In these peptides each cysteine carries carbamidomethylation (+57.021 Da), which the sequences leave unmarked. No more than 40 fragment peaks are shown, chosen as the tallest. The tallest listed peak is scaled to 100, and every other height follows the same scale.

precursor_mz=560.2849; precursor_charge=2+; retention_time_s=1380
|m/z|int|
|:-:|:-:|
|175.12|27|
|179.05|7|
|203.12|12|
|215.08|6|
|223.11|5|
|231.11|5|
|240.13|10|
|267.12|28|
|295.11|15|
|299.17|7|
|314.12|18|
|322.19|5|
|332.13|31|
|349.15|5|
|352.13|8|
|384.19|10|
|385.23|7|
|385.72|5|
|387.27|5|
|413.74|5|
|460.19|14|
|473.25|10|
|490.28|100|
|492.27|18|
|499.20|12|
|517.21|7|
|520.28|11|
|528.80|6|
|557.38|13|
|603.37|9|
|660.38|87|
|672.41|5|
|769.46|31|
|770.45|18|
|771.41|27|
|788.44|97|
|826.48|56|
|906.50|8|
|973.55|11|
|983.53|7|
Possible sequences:
1. [Carbamyl]-CKQGLPAFR | 90%
Modifications: carbamylation on the N-terminus
Precursor mass error: -9.1 ppm
Intensity explained: 48%
Source protein: Cartilage-associated protein (CRTAP, O75718)
Species: Homo sapiens
Residues whose order the peaks leave open: C1-K2, P6-A7
Marked peaks: y1 at 175.12; internal-QGL at 299.17; y2 at 322.19; y4-NH3 at 473.25; y4 at 490.28; y5 at 603.37; y6 at 660.38; y7-NH3 at 771.41; y7 at 788.44

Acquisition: Source species: Homo sapiens. The sample: run type: fraction series; strain: Jurkat; material: cell lysate; extract: ubiquitinated peptides (COFRADIC enrichment); method: Q Exactive. Proteins were digested with trypsin. Fragmented by HCD.